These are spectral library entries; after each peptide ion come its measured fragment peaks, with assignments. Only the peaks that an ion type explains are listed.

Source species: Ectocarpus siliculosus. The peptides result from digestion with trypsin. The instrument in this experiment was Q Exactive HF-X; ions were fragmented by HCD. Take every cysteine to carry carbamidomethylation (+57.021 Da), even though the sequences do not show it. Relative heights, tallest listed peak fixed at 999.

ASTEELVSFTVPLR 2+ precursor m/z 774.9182
120.081	451	immonium F
169.134	108	int VP-CO
175.119	326	y1
197.129	123	int VP
231.097	154	int TE
242.114	190	b3-H2O
360.141	173	int TEE
368.232	111	y3-NH3
385.257	571	y3
484.327	158	y4
518.207	125	b5
585.372	200	y5
631.291	129	b6
732.443	290	y6
819.474	999	y7
918.549	624	y8
1031.632	318	y9
1160.674	225	y10
Assignment confidence: 98%

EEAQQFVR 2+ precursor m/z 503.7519
84.045	381	immonium E-H2O
101.072	287	immonium Q
102.056	279	a1
175.119	866	y1
200.104	522	int AQ
231.098	581	a2
241.082	543	b2-H2O
259.093	333	b2
274.188	463	y2
311.135	202	int EAQ-H2O
312.119	358	b3-H2O
329.145	214	int EAQ
366.195	134	y6-NH3^2
421.257	797	y3
440.180	135	b4-H2O
532.290	221	y4-NH3
549.315	999	y4
660.348	383	y5-NH3
677.374	427	y5
731.384	154	y6-NH3
748.412	861	y6
Assignment confidence: 99%

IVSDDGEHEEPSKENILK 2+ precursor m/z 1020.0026
185.165	387	a2
213.160	274	b2
260.197	355	y2
487.324	230	y4
616.364	199	y5
662.352	182	y11^2
669.360	209	int PSKENI
755.382	751	y13^2
812.897	447	y14^2
825.371	195	a8
833.865	359	b15^2
853.370	279	b8
870.413	129	y15^2
890.407	506	b16^2
904.922	132	y16-H2O^2
913.926	724	y16^2
928.548	862	y8
946.950	426	b17^2
963.463	168	y17^2
982.412	425	b9
1010.997	737	parent-H2O^2
1057.589	344	y9
1111.457	999	b10
1186.634	357	y10
1323.697	366	y11
1509.762	140	y13
1826.856	140	y16
Assignment confidence: 99%

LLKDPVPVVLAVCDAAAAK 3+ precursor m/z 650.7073
147.113	461	y1
169.134	426	b3-H2O^2
199.181	378	a2
201.124	502	y2-NH3
296.197	365	int VPV
382.241	375	b7^2
431.774	332	b8^2
481.310	344	b9^2
546.288	297	y6
666.420	701	b6
706.318	980	y7
805.388	918	y8
862.549	562	b8
876.423	999	y9
961.614	496	b9
989.506	645	y10
Assignment confidence: 99%

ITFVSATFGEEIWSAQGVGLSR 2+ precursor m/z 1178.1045
175.118	192	y1
197.128	247	b2-H2O
215.139	201	b2
344.196	459	b3-H2O
432.256	451	y4
588.344	331	y6
787.445	279	y8
857.449	999	y9-NH3
874.473	490	y9
1060.555	680	y10
1173.631	290	y11
1302.670	342	y12
1431.719	222	y13
1488.745	836	y14
1635.809	547	y15
1736.847	496	y16
1807.906	189	y17
1894.947	388	y18
Assignment confidence: 99%